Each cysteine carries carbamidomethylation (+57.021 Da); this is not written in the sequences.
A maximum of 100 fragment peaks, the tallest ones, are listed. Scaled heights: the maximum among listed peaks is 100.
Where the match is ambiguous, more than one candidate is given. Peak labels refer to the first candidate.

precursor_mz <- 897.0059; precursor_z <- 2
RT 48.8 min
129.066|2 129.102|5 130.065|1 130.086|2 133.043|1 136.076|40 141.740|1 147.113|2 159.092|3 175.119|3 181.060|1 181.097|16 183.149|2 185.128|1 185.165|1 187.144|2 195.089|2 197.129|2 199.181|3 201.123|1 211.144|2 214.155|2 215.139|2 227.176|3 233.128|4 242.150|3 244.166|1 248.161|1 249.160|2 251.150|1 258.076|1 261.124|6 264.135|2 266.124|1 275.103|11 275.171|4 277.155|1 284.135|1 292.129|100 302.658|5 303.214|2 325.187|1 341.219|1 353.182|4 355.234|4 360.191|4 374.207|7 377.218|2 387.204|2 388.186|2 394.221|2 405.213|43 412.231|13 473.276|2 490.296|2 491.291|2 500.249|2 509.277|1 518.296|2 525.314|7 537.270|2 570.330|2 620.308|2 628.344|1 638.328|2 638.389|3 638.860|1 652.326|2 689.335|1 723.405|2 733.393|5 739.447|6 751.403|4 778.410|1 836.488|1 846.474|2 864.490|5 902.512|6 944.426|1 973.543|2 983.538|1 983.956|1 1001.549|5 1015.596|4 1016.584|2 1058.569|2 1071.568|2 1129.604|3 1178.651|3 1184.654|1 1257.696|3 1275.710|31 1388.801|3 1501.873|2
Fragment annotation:
mz,ion
147.113,y1
275.171,y3
412.231,y4
525.314,y5
638.389,y6
739.447,y7
902.512,y8
1015.596,y9
1178.651,y10
1275.710,y11
1388.801,y12
1501.873,y13
292.129,b2
405.213,b3
518.296,b4
778.410,b6
129.102,y1-H2O
130.086,y1-NH3
201.123,y2-NH3
394.221,y4-H2O
1257.696,y11-H2O
275.103,b2-NH3
387.204,b3-H2O
388.186,b3-NH3
751.403,b12-NH3^2
264.135,a2
377.218,a3
129.066,int. GA
183.149,int. LP-CO
187.144,int. TL-CO
195.089,int. HG
197.129,int. TL-H2O
199.181,int. LL-CO
211.144,int. LP
214.155,int. QL-CO
215.139,int. TL
227.176,int. LL
233.128,int. PY-CO
242.150,int. QL
249.160,int. YL-CO
251.150,int. LH
261.124,int. PY
266.124,int. HGA
277.155,int. YL
355.234,int. QLL
374.207,int. LPY
537.270,int. PYLY
136.076,immonium Y
Likeliest peptide: YQLLPYLYTLLHGAK, 99%
Modified residues: none
Formula: C88H133N19O21
Precursor error: +2.7 ppm
Intensity explained: 78%
Bonds covered: 12 of 14
From protein: Lysosomal alpha glucosidase (EmuJ_000141000, A0A077RD32)
Protein positions: 668-682
Protein's organism: Echinococcus multilocularis
Measured neutral mass: 1791.997 Da
Order not fixed by the main ion series: Y1-Q2, G13-A14

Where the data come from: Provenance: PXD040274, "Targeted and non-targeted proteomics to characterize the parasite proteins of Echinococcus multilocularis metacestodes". This sample is of Echinococcus multilocularis origin. Recorded for this sample: material: metacestode vesicle tissue; method: nanoLC C18, Q Exactive, data-dependent label-free. enzyme=trypsin. Fragmentation type: HCD.